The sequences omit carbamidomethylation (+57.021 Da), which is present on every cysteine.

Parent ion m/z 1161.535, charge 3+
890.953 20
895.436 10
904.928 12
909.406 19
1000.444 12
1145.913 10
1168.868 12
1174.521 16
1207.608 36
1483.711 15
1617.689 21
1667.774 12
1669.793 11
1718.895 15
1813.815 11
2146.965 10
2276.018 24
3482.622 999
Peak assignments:
* 1207.608 = y11
* 1483.711 = y13
* 1669.793 = y14
* 1617.689 = b14
* 1813.815 = b16
* 1000.444 = b17++
* 2146.965 = b18
* 2276.018 = b19
* 3482.622 = precursor
Shortlist:
  HSEEIDGETIETEFPVWFEPVASYDTPMVK: weak, 60%
Neutral mass: 3481.583 Da

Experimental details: Species: Cuniculiplasma divulgatum. Cells bead-beaten in ammonium bicarbonate with protease inhibitors; RapiGest denaturation, DTT/iodoacetamide, overnight trypsin digestion; glycophosphorylase B standard spiked; nanoACQUITY UPLC with SYNAPT G2-Si label-free quantification. Recorded for this sample: strain: S5 (JCM 30642T); material: cells; medium: modified DSMZ medium 88. Digestion of the proteins employed trypsin.